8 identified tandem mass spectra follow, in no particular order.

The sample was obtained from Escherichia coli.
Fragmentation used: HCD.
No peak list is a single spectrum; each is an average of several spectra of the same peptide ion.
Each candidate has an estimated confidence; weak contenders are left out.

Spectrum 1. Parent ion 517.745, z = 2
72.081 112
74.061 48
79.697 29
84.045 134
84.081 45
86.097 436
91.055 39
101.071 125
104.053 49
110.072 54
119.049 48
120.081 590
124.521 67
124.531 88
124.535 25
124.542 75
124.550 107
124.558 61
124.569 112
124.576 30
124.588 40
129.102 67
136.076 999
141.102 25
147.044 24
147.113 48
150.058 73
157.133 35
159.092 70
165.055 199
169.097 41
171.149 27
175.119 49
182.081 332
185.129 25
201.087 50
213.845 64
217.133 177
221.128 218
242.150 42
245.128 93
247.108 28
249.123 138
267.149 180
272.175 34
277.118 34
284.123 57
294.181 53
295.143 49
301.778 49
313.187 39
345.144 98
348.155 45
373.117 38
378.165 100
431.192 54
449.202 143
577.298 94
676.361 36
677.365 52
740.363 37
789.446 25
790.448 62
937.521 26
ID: TFEAIQYY
Estimated confidence: secure
Modifications: none
Protein match: Ribonucleoside-diphosphate reductase 1 subunit alpha (nrdA, P00452)
Residues whose order the peaks leave open: T1-F2, I5-Q6
Ions assigned: 182.081 -> y1 | 345.144 -> y2 | 249.123 -> b2 | 378.165 -> b3 | 449.202 -> b4 | 431.192 -> b4-18 | 74.061 -> a1 | 221.128 -> a2 | 157.133 -> internal AI-28 | 185.129 -> internal AI | 201.087 -> internal EA | 242.150 -> internal IQ | 277.118 -> internal FE | 313.187 -> internal AIQ | 348.155 -> internal FEA | 84.045 -> Imm-E-18 | 86.097 -> Imm-L/I | 101.071 -> Imm-Q | 120.081 -> Imm-F | 136.076 -> Imm-Y

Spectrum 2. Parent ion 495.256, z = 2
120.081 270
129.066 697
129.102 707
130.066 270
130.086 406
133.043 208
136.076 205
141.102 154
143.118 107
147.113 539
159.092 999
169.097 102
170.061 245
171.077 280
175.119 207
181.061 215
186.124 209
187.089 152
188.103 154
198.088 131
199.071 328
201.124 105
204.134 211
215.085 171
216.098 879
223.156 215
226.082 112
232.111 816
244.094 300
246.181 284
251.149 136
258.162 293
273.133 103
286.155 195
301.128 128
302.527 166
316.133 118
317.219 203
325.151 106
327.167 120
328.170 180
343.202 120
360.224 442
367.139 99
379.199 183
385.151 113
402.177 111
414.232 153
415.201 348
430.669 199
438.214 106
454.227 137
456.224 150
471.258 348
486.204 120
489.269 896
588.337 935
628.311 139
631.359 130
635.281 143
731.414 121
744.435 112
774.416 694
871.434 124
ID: TNWVENVK
Estimated confidence: secure
Modifications: none
Residues whose order the peaks leave open: T1-N2
Ions assigned: 147.113 -> y1 | 246.181 -> y2 | 360.224 -> y3 | 489.269 -> y4 | 588.337 -> y5 | 774.416 -> y6 | 216.098 -> b2 | 402.177 -> b3 | 129.102 -> y1-18 | 130.086 -> y1-17 | 343.202 -> y3-17 | 471.258 -> y4-18 | 286.155 -> y5-17^2 | 379.199 -> y6-17^2 | 871.434 -> y7-17 | 198.088 -> b2-18 | 199.071 -> b2-17 | 385.151 -> b3-17 | 188.103 -> a2 | 226.082 -> internal EN-18 | 244.094 -> internal EN | 273.133 -> internal NW-28 | 301.128 -> internal NW | 415.201 -> internal WVE | 159.092 -> Imm-W

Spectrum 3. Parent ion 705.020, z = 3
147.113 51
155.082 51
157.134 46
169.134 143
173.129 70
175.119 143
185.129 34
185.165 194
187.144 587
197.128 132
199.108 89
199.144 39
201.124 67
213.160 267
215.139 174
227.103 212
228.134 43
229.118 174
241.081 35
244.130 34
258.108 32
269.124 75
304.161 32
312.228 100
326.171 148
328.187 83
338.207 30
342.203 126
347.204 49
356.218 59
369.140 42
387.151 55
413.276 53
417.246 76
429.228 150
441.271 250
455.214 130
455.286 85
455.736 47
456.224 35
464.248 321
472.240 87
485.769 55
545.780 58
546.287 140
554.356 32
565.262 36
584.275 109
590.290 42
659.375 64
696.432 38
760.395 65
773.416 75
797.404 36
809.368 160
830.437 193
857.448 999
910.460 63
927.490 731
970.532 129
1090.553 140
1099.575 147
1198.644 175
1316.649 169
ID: TIPVEEQPEYPGNLELER
Estimated confidence: secure
Modifications: none
Protein match: Pyruvate dehydrogenase E1 component (aceE, P0AFG8)
Residues whose order the peaks leave open: T1-I2, P3-Q7, P8-E9
Ions assigned: 175.119 -> y1 | 304.161 -> y2 | 417.246 -> y3 | 546.287 -> y4 | 659.375 -> y5 | 773.416 -> y6 | 830.437 -> y7 | 927.490 -> y8 | 464.248 -> y8^2 | 1090.553 -> y9 | 545.780 -> y9^2 | 1316.649 -> y11 | 215.139 -> b2 | 797.404 -> b7 | 910.460 -> y8-17 | 455.736 -> y8-17^2 | 197.128 -> b2-18 | 187.144 -> a2 | 269.124 -> internal PGN | 326.171 -> internal PVE | 338.207 -> internal LEL-18 | 356.218 -> internal LEL | 369.140 -> internal EEQ-18 | 387.151 -> internal EEQ | 455.214 -> internal PVEE | 456.224 -> internal PVEE isotope

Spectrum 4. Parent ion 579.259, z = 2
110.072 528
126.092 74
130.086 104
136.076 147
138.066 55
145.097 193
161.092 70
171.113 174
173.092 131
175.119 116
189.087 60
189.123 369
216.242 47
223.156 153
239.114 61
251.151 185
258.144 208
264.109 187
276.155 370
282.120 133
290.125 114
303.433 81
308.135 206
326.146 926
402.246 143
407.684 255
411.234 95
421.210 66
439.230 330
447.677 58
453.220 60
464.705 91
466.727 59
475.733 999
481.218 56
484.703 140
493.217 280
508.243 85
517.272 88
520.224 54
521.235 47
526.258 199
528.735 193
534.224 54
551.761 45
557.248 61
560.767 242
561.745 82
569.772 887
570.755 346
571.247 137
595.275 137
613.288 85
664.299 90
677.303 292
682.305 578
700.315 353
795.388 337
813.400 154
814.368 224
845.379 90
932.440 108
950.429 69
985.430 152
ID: TAGNHC[+57.0215]DNLR
Estimated confidence: secure
Modifications: carbamidomethylation on C6
Residues whose order the peaks leave open: N8-L9
Ions assigned: 175.119 -> y1 | 402.246 -> y3 | 517.272 -> y4 | 677.303 -> y5 | 814.368 -> y6 | 407.684 -> y6^2 | 464.705 -> y7^2 | 985.430 -> y8 | 493.217 -> y8^2 | 528.735 -> y9^2 | 173.092 -> b2 | 481.218 -> b5 | 484.703 -> y8-17^2 | 520.224 -> y9-17^2 | 326.146 -> b4-18 | 145.097 -> a2 | 453.220 -> a5 | 110.072 -> Imm-H

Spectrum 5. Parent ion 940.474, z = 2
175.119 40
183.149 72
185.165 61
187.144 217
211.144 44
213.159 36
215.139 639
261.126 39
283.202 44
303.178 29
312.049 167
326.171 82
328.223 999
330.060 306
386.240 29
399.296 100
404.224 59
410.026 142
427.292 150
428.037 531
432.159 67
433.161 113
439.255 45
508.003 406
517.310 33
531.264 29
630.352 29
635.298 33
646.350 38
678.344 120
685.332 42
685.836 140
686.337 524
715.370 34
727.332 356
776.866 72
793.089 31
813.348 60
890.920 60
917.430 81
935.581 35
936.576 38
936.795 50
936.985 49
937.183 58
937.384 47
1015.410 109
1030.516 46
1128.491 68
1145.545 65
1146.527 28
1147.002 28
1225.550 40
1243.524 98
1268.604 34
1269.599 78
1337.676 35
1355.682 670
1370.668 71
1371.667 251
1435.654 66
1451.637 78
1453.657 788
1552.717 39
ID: TILVPIDISDS[+79.9663]ELTQR
Estimated confidence: probable
Modifications: phosphorylation on S11
Protein match: Universal stress protein F (uspF, P37903)
Residues whose order the peaks leave open: T1-I2, P5-I6, S9-D10
Ions assigned: 175.119 -> y1 | 303.178 -> y2 | 404.224 -> y3 | 517.310 -> y4 | 646.350 -> y5 | 813.348 -> y6 | 1015.410 -> y8 | 1128.491 -> y9 | 1243.524 -> y10 | 1453.657 -> y12 | 727.332 -> y12^2 | 1552.717 -> y13 | 776.866 -> y13^2 | 215.139 -> b2 | 328.223 -> b3 | 427.292 -> b4 | 715.370 -> y6-98 | 917.430 -> y8-98 | 1030.516 -> y9-98 | 1145.545 -> y10-98 | 1355.682 -> y12-98 | 1435.654 -> y12-18 | 678.344 -> y12-98^2 | 187.144 -> a2 | 399.296 -> a4 | 183.149 -> internal PI-28 | 185.165 -> internal LV-28 | 211.144 -> internal PI | 213.159 -> internal LV | 326.171 -> internal PID | 439.255 -> internal PIDI

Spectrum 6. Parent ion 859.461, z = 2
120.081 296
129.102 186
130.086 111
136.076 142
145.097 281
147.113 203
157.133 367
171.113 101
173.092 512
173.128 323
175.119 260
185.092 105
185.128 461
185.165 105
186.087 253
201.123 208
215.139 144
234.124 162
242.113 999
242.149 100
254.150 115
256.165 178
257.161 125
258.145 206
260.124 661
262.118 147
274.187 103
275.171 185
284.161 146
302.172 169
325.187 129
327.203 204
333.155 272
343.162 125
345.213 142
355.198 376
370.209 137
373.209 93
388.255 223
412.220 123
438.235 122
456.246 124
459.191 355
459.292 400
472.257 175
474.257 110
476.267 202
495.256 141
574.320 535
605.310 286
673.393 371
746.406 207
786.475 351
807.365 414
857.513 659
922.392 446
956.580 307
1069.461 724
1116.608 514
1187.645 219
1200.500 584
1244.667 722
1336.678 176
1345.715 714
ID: TASITGAC[+57.0215]VALVDALQK
Estimated confidence: secure
Modifications: carbamidomethylation on C8
Protein match: Truncated inactive ribonuclease PH (rph, P0CG19)
Residues whose order the peaks leave open: T1-A2
Ions assigned: 147.113 -> y1 | 275.171 -> y2 | 388.255 -> y3 | 459.292 -> y4 | 574.320 -> y5 | 673.393 -> y6 | 786.475 -> y7 | 857.513 -> y8 | 956.580 -> y9 | 1116.608 -> y10 | 1187.645 -> y11 | 1244.667 -> y12 | 1345.715 -> y13 | 173.092 -> b2 | 260.124 -> b3 | 373.209 -> b4 | 474.257 -> b5 | 129.102 -> y1-18 | 130.086 -> y1-17 | 257.161 -> y2-18 | 258.145 -> y2-17 | 242.113 -> b3-18 | 355.198 -> b4-18 | 456.246 -> b5-18 | 145.097 -> a2 | 345.213 -> a4 | 157.133 -> internal AL-28 | 171.113 -> internal VA | 173.128 -> internal SI-28 | 185.128 -> internal AL | 201.123 -> internal SI | 215.139 -> internal IT | 242.149 -> internal LQ | 284.161 -> internal SIT-18 | 302.172 -> internal SIT

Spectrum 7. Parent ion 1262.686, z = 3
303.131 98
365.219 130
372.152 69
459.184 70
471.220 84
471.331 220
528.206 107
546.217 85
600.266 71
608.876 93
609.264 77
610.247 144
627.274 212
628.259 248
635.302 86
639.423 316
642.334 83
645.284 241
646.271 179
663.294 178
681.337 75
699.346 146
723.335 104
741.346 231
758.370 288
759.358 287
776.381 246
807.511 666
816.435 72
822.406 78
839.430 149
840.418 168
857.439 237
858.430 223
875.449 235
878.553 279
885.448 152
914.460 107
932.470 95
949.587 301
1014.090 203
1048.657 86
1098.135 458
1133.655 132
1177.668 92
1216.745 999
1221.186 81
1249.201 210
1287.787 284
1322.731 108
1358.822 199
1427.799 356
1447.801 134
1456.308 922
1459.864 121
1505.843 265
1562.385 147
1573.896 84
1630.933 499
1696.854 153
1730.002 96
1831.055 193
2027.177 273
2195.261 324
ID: TNSSSSVLVGPLFGSSAPAPVTVGNTAAPAVAAPAPAPVKK
Estimated confidence: secure
Modifications: none
Protein match: Maltose operon periplasmic protein (malM, P03841)
Residues whose order the peaks leave open: T1-S3, S4-V7, P11-L12, G14-S16, P18-A19, P20-V21, G24-N25, P29-A30, P34-A35, P36-A37, P38-K41
Ions assigned: 471.331 -> y4 | 639.423 -> y6 | 807.511 -> y8 | 878.553 -> y9 | 949.587 -> y10 | 1048.657 -> y11 | 1216.745 -> y13 | 608.876 -> y13^2 | 1287.787 -> y14 | 1358.822 -> y15 | 1459.864 -> y16 | 1630.933 -> y18 | 1730.002 -> y19 | 1831.055 -> y20 | 2027.177 -> y22 | 1014.090 -> y22^2 | 2195.261 -> y24 | 1098.135 -> y24^2 | 1133.655 -> y25^2 | 1249.201 -> y28^2 | 1322.731 -> y29^2 | 1427.799 -> y31^2 | 1456.308 -> y32^2 | 1505.843 -> y33^2 | 1562.385 -> y34^2 | 303.131 -> b3 | 663.294 -> b7 | 776.381 -> b8 | 875.449 -> b9 | 932.470 -> b10 | 1447.801 -> y32-17^2 | 372.152 -> b4-18 | 459.184 -> b5-18 | 546.217 -> b6-18 | 645.284 -> b7-18 | 646.271 -> b7-17 | 758.370 -> b8-18 | 759.358 -> b8-17 | 857.439 -> b9-18 | 858.430 -> b9-17 | 914.460 -> b10-18 | 635.302 -> a7 | 365.219 -> internal PAPV

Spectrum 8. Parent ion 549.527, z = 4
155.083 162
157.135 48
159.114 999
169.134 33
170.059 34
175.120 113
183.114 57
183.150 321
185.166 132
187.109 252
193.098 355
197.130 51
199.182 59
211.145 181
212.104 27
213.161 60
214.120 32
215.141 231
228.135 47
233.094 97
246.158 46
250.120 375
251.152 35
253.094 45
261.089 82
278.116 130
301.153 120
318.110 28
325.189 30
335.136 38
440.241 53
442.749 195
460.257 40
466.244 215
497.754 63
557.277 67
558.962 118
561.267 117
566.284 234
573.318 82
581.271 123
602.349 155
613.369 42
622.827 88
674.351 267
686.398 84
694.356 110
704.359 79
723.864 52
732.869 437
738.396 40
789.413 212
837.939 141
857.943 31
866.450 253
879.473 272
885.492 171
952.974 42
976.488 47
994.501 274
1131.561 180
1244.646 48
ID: SVNYGPLGYIHN[+0.9840]GKIDYQR
Estimated confidence: secure
Modifications: deamidation on N12
Protein match: L-asparaginase 2 (ansB, P00805)
Residues whose order the peaks leave open: S1-V2, G13-K14, Y17-Q18
Ions assigned: 175.120 -> y1 | 466.244 -> y3 | 581.271 -> y4 | 694.356 -> y5 | 879.473 -> y7 | 440.241 -> y7^2 | 994.501 -> y8 | 497.754 -> y8^2 | 1131.561 -> y9 | 566.284 -> y9^2 | 1244.646 -> y10 | 622.827 -> y10^2 | 704.359 -> y11^2 | 732.869 -> y12^2 | 789.413 -> y13^2 | 837.939 -> y14^2 | 558.962 -> y14^3 | 866.450 -> y15^2 | 187.109 -> b2 | 301.153 -> b3 | 976.488 -> y8-18 | 557.277 -> y9-18^2 | 723.864 -> y12-18^2 | 857.943 -> y15-17^2 | 159.114 -> a2 | 155.083 -> internal GP | 183.150 -> internal PL-28 | 211.145 -> internal PL | 214.120 -> internal VN | 250.120 -> internal NY-28 | 251.152 -> internal IH | 253.094 -> internal HN[+0.9840] | 278.116 -> internal NY | 325.189 -> internal GPLG | 335.136 -> internal NYG